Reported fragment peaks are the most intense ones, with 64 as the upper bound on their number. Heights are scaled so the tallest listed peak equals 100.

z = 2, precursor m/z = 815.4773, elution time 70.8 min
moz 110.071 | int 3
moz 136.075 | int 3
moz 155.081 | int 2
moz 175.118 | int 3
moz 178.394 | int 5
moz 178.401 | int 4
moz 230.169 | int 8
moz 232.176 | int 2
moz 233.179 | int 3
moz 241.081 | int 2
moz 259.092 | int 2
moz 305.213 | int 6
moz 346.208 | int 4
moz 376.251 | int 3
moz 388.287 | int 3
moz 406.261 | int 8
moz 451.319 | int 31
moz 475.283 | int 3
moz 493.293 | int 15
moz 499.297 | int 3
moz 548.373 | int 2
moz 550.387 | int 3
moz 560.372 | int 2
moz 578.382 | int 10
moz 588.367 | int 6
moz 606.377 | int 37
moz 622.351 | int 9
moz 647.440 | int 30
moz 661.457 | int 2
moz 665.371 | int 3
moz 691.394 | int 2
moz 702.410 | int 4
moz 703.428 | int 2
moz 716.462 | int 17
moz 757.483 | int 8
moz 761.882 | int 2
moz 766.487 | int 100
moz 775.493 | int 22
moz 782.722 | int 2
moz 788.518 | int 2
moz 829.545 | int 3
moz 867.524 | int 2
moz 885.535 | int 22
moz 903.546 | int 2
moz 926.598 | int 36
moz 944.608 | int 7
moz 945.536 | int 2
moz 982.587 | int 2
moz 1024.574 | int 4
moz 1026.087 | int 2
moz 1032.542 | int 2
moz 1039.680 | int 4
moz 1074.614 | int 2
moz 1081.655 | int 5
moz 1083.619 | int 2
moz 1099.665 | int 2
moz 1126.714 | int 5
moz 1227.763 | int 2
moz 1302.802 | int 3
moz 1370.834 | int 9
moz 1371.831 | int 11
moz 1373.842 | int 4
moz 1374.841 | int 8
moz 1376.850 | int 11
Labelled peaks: 305.21 (intact tag), 406.26 (b(1)), 451.32 (y(1)), 475.28 (b(2)-H2O), 493.29 (b(2)), 550.39 (y(2)), 578.38 (a(3)), 588.37 (b(3)-H2O), 606.38 (b(3)), 647.44 (y(3)), 703.43 (b(4)), 716.46 (y(4)-H3PO4), 766.49 (precursor-H3PO4 2+), 829.55 (y(5)-H3PO4), 885.54 (b(6)-H3PO4), 926.60 (y(6)-H3PO4), 982.59 (b(7)-H3PO4), 1024.57 (y(6)), 1039.68 (y(7)-H3PO4), 1081.66 (b(8)-H3PO4), 1126.71 (y(8)-H3PO4)
Rank 1: [+304.2071]-TSLPLS[+79.9663]PVK[+304.2071] - 99%
Modifications: a TMTpro tag on the N-terminus, phosphorylation on S6 and a TMTpro tag on K9; Explained intensity: 65%; From protein: Ankyrin repeat and LEM domain-containing protein 2 (ANKLE2, Q86XL3); Protein positions: 263-271; Species: Homo sapiens; Measured neutral mass: 1628.940 Da; Residues the ladder does not order: L5-S6

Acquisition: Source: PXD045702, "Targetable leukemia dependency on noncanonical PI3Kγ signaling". Taxonomy: Homo sapiens. Conditions of this sample: extract: phosphopeptide enrichment (Fe-NTA). Proteins were cut into peptides with trypsin. Fragment spectra were generated by HCD and measured on Orbitrap Fusion Lumos.